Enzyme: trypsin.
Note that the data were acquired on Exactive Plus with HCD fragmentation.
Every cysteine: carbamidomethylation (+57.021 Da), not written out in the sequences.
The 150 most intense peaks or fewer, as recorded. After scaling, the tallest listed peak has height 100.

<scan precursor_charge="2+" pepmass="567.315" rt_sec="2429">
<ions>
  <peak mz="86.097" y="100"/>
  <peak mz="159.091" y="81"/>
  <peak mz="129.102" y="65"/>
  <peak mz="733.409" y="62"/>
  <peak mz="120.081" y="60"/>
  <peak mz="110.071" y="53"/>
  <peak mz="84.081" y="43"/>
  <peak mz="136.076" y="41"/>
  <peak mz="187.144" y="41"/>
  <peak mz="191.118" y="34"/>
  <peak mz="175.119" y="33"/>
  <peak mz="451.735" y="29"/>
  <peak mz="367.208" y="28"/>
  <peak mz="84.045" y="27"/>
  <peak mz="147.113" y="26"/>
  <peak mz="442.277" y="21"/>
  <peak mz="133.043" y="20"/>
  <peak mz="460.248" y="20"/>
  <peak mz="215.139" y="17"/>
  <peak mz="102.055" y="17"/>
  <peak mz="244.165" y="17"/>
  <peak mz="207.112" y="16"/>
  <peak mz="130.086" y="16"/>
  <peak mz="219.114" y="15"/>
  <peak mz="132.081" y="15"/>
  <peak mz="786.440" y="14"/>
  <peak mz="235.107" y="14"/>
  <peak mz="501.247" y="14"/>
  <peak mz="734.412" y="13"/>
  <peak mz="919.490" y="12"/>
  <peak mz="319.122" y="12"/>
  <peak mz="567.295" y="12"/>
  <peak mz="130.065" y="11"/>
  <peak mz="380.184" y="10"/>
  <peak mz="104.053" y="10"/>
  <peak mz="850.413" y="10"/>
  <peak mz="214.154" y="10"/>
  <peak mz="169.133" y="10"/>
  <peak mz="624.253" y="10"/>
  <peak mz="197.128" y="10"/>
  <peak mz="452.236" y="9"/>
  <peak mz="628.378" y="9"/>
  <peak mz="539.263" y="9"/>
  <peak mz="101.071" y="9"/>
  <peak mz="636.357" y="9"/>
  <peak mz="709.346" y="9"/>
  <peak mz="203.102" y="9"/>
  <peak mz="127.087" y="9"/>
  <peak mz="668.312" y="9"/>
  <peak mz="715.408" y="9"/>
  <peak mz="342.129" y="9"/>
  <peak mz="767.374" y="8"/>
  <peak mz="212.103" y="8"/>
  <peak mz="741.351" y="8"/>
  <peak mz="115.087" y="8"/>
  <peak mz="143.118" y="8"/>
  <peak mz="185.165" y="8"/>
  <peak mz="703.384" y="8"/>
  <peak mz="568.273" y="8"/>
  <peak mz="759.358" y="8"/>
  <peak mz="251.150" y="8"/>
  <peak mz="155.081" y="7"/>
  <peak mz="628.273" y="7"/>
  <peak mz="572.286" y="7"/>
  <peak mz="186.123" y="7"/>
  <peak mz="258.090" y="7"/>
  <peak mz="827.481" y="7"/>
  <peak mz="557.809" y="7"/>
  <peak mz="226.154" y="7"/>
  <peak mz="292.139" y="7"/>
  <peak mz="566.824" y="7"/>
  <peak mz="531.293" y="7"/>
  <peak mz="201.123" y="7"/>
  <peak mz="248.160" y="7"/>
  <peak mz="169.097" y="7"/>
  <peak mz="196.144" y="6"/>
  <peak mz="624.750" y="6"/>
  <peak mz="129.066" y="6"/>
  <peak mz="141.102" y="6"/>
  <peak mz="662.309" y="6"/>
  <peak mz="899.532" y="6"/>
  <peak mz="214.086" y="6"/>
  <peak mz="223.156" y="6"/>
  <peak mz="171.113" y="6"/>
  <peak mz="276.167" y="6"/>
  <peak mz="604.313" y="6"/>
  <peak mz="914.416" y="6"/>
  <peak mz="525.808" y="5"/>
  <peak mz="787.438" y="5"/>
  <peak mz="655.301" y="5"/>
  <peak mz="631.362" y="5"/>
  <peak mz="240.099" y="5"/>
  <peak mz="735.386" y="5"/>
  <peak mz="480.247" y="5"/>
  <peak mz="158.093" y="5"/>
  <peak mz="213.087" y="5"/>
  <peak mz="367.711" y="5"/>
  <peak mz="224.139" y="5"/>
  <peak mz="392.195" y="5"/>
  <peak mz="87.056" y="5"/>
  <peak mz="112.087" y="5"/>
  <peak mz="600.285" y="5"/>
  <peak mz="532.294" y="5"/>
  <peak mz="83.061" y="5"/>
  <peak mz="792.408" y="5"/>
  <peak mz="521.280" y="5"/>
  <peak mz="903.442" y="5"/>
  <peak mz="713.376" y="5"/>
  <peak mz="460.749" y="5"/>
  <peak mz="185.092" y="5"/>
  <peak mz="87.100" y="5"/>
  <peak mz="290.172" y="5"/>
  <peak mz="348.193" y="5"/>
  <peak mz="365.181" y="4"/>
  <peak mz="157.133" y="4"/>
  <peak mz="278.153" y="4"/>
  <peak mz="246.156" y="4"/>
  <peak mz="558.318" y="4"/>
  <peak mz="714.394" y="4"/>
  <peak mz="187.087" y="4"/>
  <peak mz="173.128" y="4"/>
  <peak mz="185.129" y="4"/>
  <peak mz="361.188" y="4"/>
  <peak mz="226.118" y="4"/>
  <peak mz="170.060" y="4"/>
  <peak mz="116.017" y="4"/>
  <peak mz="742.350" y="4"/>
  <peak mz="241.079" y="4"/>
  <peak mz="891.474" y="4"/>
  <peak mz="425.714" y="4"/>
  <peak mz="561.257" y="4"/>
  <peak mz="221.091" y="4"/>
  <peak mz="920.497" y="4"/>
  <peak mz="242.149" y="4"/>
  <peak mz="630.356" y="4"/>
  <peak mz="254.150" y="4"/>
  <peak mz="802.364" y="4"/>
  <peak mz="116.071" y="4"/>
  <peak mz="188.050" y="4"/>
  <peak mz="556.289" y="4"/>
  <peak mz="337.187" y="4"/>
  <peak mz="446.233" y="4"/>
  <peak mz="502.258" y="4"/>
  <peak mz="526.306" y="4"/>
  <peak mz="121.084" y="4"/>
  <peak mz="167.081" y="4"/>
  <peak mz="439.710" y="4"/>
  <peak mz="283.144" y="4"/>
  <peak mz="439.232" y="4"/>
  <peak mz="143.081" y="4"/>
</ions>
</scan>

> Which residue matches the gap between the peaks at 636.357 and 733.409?
The gap comes to 97.052. The residue that fits is proline (P), residue mass 97.053.

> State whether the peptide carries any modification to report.
No modifications to list.

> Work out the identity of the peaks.
- 86.097: Imm-L/I
- 87.100: Imm-L/I isotope
- 110.071: Imm-H
- 112.087: Imm-R-NH3
- 158.093: y1-NH3
- 159.091: Imm-W
- 175.119: y1
- 187.144: a2
- 197.128: b2-H2O
- 215.139: b2
- 290.172: y5^2
- 292.139: int PGH
- 367.208: y7^2
- 367.711: y7^2 isotope
- 442.277: y4
- 451.735: y8-NH3^2
- 452.236: y8-NH3^2 isotope
- 460.248: y8^2
- 460.749: y8^2 isotope
- 636.357: y6
- 733.409: y7
- 734.412: y7 isotope
- 919.490: y8
- 920.497: y8 isotope

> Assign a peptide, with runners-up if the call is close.
TIWPGHPLGR
Confidence in the match: 0.99

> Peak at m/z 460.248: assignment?
mz=460.248; ion=y8^2; description=the last 8 residues (WPGHPLGR), charge 2+

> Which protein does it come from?
Peptidase M16-like protein (Moth_1059, Q2RJL6), residues 145 to 154; it is shared, with other genes numbering 1.

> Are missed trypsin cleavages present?
No missed cleavages.